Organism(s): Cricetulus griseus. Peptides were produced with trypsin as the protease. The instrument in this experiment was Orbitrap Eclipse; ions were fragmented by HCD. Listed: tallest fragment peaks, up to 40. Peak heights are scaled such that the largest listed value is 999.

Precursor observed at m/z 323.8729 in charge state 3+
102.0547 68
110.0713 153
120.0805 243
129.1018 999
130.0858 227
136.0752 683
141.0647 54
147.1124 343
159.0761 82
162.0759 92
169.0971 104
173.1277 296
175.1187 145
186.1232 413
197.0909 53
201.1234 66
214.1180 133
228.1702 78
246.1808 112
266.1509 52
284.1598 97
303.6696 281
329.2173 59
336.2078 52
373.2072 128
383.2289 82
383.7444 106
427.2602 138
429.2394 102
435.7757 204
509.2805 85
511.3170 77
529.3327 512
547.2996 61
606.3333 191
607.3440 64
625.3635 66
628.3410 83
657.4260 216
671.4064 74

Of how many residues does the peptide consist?
Its length is 9 residues.

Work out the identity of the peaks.
y1 at 147.1124; y2 at 246.1808; y3++ at 173.1277; y5 at 529.3327; y6 at 657.4260; y6++ at 329.2173; y8++ at 435.7757; b2 at 214.1180; b6 at 625.3635; y1-H2O at 129.1018; y1-NH3 at 130.0858; y2-H2O at 228.1702; y5-H2O at 511.3170; y8-NH3++ at 427.2602; b2-NH3 at 197.0909; a2 at 186.1232; int PSV-H2O at 266.1509; int PSV at 284.1598; int PSVV at 383.2289

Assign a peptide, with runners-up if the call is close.
VNVKPSVVK
ID confidence: near certain
Other candidates: n/a

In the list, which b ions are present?
b2 and b6.